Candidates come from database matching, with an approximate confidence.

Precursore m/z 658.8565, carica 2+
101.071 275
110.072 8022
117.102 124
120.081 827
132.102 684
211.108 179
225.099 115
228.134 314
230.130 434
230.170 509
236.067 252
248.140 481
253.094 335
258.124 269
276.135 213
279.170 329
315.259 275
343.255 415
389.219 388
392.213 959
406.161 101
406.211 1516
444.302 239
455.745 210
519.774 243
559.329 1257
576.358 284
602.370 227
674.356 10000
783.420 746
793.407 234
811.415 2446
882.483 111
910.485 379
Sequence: (tmt)-LTDDHVQFL
Confidence: secure, 99%
Also possible: -
PTMs: a TMT 6/10/11-plex tag on the N-terminus | Formula: C57[13C]4H94N13[15N]O18 | Theoretical neutral mass: 1315.6975 Da | Precursor mass error: +0.7 ppm | Source protein: Mitogen-activated protein kinase 14 (MAPK14, Q16539) | Location: 122-130 | Order not shown by the fragments: none
Fragment ions: 674.36 = b4; 110.07 = imm(H); 811.42 = b5; 406.21 = b5++; 559.33 = b3; 120.08 = imm(F); 783.42 = a5; 132.10 = y1; 230.17 = cleaved tag; 248.14 = int(QF-CO); 343.26 = b1; 389.22 = y3-H2O; 910.49 = b6; 253.09 = int(DH); 279.17 = y2; 228.13 = int(VQ); 101.07 = imm(Q); 315.26 = a1; 519.77 = b7++; 444.30 = b2; 793.41 = b5-H2O; 276.14 = int(QF); 455.75 = b6++; 225.10 = int(DH-CO); 882.48 = a6

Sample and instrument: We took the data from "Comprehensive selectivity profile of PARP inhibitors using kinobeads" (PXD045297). The sample analysed here came from Homo sapiens. Recorded for this sample: material: lysate mix of HEK293, K-562, HepG2 cells and placenta; method: kinobeads pull-down, TMT labelled. The digestion used trypsin.